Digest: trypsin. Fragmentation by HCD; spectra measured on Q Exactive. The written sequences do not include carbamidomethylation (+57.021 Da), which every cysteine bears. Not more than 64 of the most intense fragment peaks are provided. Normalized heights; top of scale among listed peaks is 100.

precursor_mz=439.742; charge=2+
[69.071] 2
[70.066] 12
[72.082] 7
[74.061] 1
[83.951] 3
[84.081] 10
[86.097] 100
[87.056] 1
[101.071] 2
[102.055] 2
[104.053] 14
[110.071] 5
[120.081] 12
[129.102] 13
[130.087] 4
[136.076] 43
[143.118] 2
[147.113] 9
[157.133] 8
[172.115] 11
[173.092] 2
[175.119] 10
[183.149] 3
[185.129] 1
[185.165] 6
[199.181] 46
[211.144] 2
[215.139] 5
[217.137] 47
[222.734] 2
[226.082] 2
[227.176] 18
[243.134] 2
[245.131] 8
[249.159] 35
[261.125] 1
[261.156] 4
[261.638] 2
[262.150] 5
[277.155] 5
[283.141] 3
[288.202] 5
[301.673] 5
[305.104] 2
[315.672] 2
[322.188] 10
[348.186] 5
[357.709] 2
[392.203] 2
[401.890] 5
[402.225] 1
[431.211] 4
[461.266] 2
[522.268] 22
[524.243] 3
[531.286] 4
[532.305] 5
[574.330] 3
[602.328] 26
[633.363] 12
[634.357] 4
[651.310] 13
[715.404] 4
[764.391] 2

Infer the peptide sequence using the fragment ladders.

With m/z 439.742 and charge 2+, the precursor has a neutral mass of 877.469 Da.

Take water plus a proton (19.018) as the start and read the y series from the C-terminus:
y1 175.119: +156.101 = R
y2 288.202: +113.083 = L/I
y4 531.286: +243.084 = a gap consistent with D + Q, or E + N, or G + W
y5 602.328: +71.042 = A
y6 715.404: +113.076 = L/I
Beyond the last y ion, up to the whole peptide (MH+): 163.07 = Y

b ladder, starting at 1.007 for a proton, read from the N-terminus:
b2 277.155: +276.148 = a gap consistent with L/I + Y
b3 348.186: +71.031 = A

So far the sequence reads YLA[243.084 Da]LR, with masses in place of the unread parts. Mass does not tell L from I, so L stands for either.

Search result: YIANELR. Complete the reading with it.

- NE: calculated 243.086, observed 243.084
Peptide mass: 877.466 Da (calculated).

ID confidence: high
Annotation:
86.097: immonium L/I
87.056: immonium N
102.055: immonium E
136.076: immonium Y
175.119: y_1+
249.159: a_2+
277.155: b_2+
288.202: y_2+
348.186: b_3+
531.286: y_4+
602.328: y_5+
715.404: y_6+